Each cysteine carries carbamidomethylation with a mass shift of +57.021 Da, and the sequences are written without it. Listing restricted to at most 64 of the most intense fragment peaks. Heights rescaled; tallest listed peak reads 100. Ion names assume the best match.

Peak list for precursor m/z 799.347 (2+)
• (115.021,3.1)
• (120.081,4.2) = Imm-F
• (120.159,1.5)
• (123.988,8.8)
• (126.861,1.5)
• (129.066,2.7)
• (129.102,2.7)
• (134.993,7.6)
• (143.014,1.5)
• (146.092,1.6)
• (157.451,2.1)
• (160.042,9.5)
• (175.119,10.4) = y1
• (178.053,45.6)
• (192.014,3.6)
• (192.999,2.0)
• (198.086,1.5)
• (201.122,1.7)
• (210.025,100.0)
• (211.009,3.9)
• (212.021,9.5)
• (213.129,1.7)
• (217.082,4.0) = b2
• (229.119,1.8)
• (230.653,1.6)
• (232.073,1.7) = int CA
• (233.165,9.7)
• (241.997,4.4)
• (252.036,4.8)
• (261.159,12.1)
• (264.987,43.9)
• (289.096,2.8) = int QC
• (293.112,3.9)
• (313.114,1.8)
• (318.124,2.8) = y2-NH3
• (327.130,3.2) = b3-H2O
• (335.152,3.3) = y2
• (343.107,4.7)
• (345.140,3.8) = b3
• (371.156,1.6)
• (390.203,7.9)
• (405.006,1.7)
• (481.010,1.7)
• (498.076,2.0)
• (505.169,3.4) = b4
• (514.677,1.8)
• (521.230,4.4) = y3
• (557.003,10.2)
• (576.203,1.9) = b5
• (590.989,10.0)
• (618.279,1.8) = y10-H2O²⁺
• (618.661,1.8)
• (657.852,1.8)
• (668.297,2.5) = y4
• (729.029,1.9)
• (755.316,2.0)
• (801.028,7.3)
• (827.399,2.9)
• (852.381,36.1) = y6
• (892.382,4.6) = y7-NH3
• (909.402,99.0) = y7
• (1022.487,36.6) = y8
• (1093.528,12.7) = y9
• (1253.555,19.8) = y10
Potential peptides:
1. TDQCALGPSFWCR	0.99
Molecular formula: C68H100N20O21S2 | Theoretical neutral mass: 1596.6813 Da | Protein match: Proactivator polypeptide-like 1 (PSAPL1, Q6NUJ1) | Protein's organism: Homo sapiens | Order not shown by the fragments: T1-D2, P8-S9

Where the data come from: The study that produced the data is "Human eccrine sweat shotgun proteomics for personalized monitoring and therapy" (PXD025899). Species sampled: Homo sapiens. The sample: material: eccrine sweat; clinical group: healthy. Proteolytic enzyme: trypsin. Mass spectrometer: Q Exactive Plus. Charge deconvolution was applied to those fragments whose charge was readable.